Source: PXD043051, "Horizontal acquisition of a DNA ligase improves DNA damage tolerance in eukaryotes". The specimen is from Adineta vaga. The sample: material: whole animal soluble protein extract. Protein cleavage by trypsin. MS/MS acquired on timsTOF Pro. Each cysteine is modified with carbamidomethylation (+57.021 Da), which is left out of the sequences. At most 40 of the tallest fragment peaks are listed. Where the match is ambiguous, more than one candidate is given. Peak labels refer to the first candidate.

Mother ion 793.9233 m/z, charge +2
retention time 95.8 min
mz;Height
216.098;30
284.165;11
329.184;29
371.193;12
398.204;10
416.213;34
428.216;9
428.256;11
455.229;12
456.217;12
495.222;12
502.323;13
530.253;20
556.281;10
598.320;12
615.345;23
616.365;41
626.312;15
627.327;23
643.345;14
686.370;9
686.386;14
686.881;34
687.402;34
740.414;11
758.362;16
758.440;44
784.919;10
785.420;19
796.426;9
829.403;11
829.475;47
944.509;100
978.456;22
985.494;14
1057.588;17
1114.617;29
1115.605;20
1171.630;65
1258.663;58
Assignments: 502.32 y4, 616.37 y5, 687.40 y6, 944.51 y9, 1057.59 y10, 1114.62 y11, 1171.63 y12, 1258.66 y13, 686.37 y14++, 216.10 b2, 329.18 b3, 416.21 b4, 530.25 b6, 643.35 b7, 398.20 b4-H2O, 455.23 b5-H2O, 456.22 b5-NH3, 626.31 b7-NH3, 615.35 a7, 784.92 precursor-H2O++, 785.42 precursor-NH3++, 371.19 internal-GIEA
Assignment: TNLSGGIEAGANLLEK
Match confidence: 95%
Modifications: none
Molecular formula: C67H115N19O25
Backbone bonds with an ion: 9 of 15
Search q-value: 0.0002
Peptide ends: one end was not made by the enzyme